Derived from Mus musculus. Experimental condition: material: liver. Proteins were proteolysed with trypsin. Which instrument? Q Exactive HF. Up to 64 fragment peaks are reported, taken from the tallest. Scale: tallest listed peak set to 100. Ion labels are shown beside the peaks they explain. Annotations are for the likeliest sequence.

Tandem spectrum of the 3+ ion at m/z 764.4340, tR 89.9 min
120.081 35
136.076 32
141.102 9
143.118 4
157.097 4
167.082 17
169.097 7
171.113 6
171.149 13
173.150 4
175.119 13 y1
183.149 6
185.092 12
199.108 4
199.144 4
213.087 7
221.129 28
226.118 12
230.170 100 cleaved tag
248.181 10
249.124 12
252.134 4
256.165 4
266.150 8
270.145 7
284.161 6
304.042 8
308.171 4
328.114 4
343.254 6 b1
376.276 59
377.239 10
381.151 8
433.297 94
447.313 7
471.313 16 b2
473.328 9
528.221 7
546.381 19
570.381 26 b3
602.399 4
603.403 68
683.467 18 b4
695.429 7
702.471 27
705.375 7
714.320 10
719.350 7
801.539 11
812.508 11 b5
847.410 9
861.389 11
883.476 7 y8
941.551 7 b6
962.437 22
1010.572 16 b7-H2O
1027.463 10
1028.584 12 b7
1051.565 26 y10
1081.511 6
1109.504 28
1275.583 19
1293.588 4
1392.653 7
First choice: [TMT6plex]-IQVLEESLVPATTALGHQR
Posterior probability: 99%
Competing matches: none found
Modifications: a TMT 6/10/11-plex tag on the N-terminus
Formula: C98[13C]4H172N27[15N]O31
Monoisotopic mass: 2290.2848 Da
Matched intensity: 26%
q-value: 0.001
From protein: Neugrin (Ngrn, Q99KS2)
Location: 213-231
Species: Mus musculus
Neutral mass: 2290.280 Da